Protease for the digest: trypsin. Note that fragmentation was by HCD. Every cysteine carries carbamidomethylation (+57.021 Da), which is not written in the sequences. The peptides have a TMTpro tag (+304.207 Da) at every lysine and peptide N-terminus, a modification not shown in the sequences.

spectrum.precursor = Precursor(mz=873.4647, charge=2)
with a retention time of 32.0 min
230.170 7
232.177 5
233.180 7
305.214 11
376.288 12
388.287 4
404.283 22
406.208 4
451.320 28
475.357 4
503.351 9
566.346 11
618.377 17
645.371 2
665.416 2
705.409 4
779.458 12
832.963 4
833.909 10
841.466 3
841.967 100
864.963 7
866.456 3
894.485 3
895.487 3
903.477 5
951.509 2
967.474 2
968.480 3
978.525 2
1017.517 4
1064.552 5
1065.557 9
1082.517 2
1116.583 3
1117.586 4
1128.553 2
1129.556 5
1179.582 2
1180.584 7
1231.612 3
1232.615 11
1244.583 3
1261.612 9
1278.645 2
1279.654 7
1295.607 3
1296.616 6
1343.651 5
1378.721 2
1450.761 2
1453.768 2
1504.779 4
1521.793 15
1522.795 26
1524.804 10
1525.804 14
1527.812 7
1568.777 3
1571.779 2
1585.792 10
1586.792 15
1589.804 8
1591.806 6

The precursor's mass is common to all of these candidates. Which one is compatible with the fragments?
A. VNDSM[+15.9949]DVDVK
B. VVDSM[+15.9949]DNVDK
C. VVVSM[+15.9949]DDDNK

B
A count of matched b and y ions gives 4 for A, 13 for B and 5 for C.

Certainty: 99%
Annotation: tag ion at 305.214 | a1+ at 376.288 | b1+ at 404.283 | y1+ at 451.320 | a2+ at 475.357 | b2+ at 503.351 | y2+ at 566.346 | b3+ at 618.377 | y3+ at 665.416 | b4+ at 705.409 | y4+ at 779.458 | precursor-CH4SO++ at 841.466 | y5+ at 894.485 | y5+ iso1 at 895.487 | b6-CH4SO+ at 903.477 | b6+ at 967.474 | b7-CH4SO+ at 1017.517 | y7-CH4SO+ at 1064.552 | b8-CH4SO+ at 1116.583 | y7+ at 1128.553 | y8-CH4SO+ at 1179.582 | b8+ at 1180.584 | b9-CH4SO+ at 1231.612 | y9-CH4SO+ at 1278.645 | b9+ at 1295.607